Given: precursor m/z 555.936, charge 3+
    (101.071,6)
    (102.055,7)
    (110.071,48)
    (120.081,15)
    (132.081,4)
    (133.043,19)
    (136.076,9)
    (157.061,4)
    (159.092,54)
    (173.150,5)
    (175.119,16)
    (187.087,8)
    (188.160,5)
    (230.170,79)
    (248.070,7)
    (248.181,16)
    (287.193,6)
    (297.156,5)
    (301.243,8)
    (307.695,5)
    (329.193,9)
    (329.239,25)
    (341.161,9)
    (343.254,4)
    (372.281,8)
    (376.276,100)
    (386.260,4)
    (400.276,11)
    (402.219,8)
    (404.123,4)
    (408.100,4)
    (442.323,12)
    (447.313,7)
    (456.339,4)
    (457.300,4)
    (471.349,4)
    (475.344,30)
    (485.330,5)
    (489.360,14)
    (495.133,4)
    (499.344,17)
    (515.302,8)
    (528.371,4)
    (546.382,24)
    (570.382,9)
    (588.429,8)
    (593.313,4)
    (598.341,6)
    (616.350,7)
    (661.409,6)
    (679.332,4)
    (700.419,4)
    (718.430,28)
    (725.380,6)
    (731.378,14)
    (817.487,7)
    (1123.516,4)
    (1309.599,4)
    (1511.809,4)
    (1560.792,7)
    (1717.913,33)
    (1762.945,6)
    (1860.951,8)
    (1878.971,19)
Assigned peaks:
133.043  a1
159.092  immonium W
230.170  tag ion
248.070  b2
341.161  int PGW
376.276  y1
408.100  b3
471.349  y2-H2O
489.360  y2
495.133  b4
528.371  y3-H2O
546.382  y3
661.409  y4
700.419  y5-H2O
718.430  y5
ID: C[+57.0215]SC[+57.0215]SPGWIGDGIK[+229.1629] 99%
Modified residues: carbamidomethylation on C1, carbamidomethylation on C3 and a TMT 6/10/11-plex tag on K13
Chemical formula: C68[13C]4H113N18[15N]O22S2
Theoretical neutral mass: 1664.7854 Da
Intensity explained: 43%
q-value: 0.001
Protein match: Fibrillin-1 (FBN1, P35555)
Species: Homo sapiens
Neutral mass: 1664.786 Da

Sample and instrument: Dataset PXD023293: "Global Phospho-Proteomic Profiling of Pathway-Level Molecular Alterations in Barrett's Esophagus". The material is from Homo sapiens. Recorded for this sample: material: esophageal biopsy; multiplexed: Barrett's esophagus, paired adjacent normal and non-Barrett's control biopsies. Proteins were cut into peptides with trypsin. These spectra were measured on Q Exactive HF-X. Fragments with a clear isotope pattern were recalculated as singly charged ions.